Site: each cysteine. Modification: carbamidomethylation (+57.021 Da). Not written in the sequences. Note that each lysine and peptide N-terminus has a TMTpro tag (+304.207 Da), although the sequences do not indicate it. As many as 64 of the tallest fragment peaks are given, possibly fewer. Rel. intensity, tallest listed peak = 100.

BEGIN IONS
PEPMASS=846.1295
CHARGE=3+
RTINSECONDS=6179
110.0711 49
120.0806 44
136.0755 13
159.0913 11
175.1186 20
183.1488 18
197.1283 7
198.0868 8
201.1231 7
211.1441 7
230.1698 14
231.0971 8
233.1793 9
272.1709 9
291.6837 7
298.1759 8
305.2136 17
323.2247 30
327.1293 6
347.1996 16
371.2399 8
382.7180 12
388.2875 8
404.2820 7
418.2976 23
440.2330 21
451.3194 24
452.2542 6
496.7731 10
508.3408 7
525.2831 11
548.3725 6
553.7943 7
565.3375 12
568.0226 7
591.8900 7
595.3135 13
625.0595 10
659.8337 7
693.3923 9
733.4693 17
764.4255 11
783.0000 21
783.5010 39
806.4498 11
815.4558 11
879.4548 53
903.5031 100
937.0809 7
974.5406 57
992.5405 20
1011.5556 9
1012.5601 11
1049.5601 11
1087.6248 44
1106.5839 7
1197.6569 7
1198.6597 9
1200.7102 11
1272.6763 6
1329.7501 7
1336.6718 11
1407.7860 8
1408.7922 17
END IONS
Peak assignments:
175.1186  y1 +R
806.4498  y6
903.5031  y7 +P
452.2542  y7++
974.5406  y8 +A
1087.6248  y9 +L
1200.7102  y10 +I
1329.7501  y11 +E
418.2976  b1 +L
565.3375  b2 +M(ox)
693.3923  b3 +Q
764.4255  b4 +A
879.4548  b5 +D
992.5405  b6 +L
1049.5601  b7 +G
1106.5839  b8 +G
1336.6718  b10 +TE
815.4558  b5-CH4SO
1272.6763  b10-CH4SO
183.1488  int. PL-CO
211.1441  int. PL
231.0971  int. TE
136.0755  immonium Y
305.2136  cleaved tag
Top hit: LM(ox)QADLGGTEILAPLQNIYR (confident)
Modified residues: oxidation on M2; Matched intensity: 48%; Bonds covered: 15 of 19; Measured neutral mass: 2535.367 Da; Order not shown by the fragments: L15-Y19

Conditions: The sample was prepared from Homo sapiens. Cleavage enzyme: trypsin. Instrument: Orbitrap Exploris 480, HCD.